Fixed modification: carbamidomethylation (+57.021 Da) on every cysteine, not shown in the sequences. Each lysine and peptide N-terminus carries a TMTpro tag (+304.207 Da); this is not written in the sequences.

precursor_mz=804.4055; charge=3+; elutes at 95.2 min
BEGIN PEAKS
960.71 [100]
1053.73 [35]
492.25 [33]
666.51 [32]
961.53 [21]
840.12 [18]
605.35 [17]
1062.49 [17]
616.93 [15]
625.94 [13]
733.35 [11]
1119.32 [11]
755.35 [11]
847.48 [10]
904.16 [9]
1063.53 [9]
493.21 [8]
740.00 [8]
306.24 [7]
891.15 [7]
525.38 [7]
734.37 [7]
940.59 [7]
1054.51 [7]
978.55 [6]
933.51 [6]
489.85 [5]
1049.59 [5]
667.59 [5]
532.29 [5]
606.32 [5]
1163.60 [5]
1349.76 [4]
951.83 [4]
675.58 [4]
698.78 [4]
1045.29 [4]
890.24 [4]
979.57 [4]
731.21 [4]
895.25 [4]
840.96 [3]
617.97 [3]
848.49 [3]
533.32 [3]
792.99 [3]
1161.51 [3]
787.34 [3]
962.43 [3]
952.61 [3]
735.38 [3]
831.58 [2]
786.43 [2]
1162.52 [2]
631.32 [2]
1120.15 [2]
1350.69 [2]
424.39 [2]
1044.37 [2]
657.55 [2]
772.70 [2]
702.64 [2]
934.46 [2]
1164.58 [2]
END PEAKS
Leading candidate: SNLDLMANSVEEAQIWMR (confident)
Theoretical neutral mass: 2410.1946 Da | Precursor error: +0.0 ppm | Protein's organism: Homo sapiens
Peak assignments:
* 306.24 = y2
* 492.25 = y3
* 605.35 = y4
* 733.35 = y5
* 933.51 = y7
* 1062.49 = y8
* 1161.51 = y9
* 847.48 = b5
* 978.55 = b6
* 1049.59 = b7
* 1163.60 = b8
* 625.94 = b9 2+
* 1349.76 = b10
* 740.00 = b11 2+
* 840.12 = b13 2+
* 904.16 = b14 2+
* 960.71 = b15 2+
* 1053.73 = b16 2+
* 1119.32 = b17 2+
* 786.43 = y6-H2O
* 616.93 = b9-H2O 2+
* 666.51 = b10-H2O 2+
* 493.21 = y3 isotope
* 606.32 = y4 isotope
* 848.49 = b5 isotope
* 934.46 = y7 isotope
* 979.57 = b6 isotope
* 1063.53 = y8 isotope
* 1162.52 = y9 isotope
* 1164.58 = b8 isotope
* 1350.69 = b10 isotope

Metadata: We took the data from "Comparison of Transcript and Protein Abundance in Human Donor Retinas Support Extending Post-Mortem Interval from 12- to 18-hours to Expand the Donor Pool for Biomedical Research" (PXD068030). Species sampled: Homo sapiens. The sample: material: retina (macular punch inferior to fovea); mixed in multiplex: post-mortem interval 12 h and 18 h, 7 donors; fraction: high pH fraction 26% acetonitrile. The protein sample was treated with trypsin for digestion. Acquired on Orbitrap Eclipse with CID. Low-resolution MS/MS; allow 0.5 m/z on fragment masses.